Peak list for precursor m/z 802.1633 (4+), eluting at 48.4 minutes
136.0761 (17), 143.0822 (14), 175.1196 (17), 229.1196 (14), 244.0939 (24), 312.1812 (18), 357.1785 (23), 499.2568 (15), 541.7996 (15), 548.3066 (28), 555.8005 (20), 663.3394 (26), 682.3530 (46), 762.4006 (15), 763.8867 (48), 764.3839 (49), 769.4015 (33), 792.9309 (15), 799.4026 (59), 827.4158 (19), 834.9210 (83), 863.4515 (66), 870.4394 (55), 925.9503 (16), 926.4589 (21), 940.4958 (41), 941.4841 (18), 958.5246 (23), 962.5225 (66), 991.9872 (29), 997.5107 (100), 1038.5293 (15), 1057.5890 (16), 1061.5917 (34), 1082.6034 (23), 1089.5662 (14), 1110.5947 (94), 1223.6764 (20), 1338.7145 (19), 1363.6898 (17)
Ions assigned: 997.5107: b11, 1110.5947: b12, 834.9210: y15 2+, 863.4515: y7, 962.5225: y8, 799.4026: y14 2+, 870.4394: y16 2+, 764.3839: y13 2+ 13C, 763.8867: y13 2+, 682.3530: y12 2+, 940.4958: b10, 1061.5917: y9, 769.4015: b16 2+, 991.9872: y18 2+, 548.3066: y4, 663.3394: y5, 244.0939: int. DQ, 1082.6034: a12, 357.1785: int. LDQ, 926.4589: y17-NH3 2+ 13C, 1223.6764: b13, 555.8005: b12 2+, 1338.7145: b14, 312.1812: y2, 941.4841: b20-H2O 2+, 175.1196: y1, 136.0761: immonium Y, 1363.6898: y12, 925.9503: y17-NH3 2+, 762.4006: y6, 499.2568: b11 2+, 143.0822: b2, 229.1196: int. LD
Peptide candidates:
- AADGGLRDALGILDQAAAYGNMVVTVDHVHR (99%)
Modifications: none
Chemical formula: C137H221N43O44S
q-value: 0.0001
Source protein: DNA-directed DNA polymerase (SAMN02745219_02095, A0A1M6HTT2)
Location: 209-239

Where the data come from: This one is from Desulfofundulus sp. TPOSR. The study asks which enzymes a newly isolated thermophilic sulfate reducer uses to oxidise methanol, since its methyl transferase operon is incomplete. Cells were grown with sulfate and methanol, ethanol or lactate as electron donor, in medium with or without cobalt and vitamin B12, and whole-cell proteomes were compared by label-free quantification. The sample: strain: TPOSR (DSM 110707); genome: GCF_011393055.1; material: cells; treatment: lactate (20 mM) as electron donor; time: mid-exponential phase. Proteins were subjected to digestion with trypsin. Acquired on Orbitrap Exploris 480 with HCD.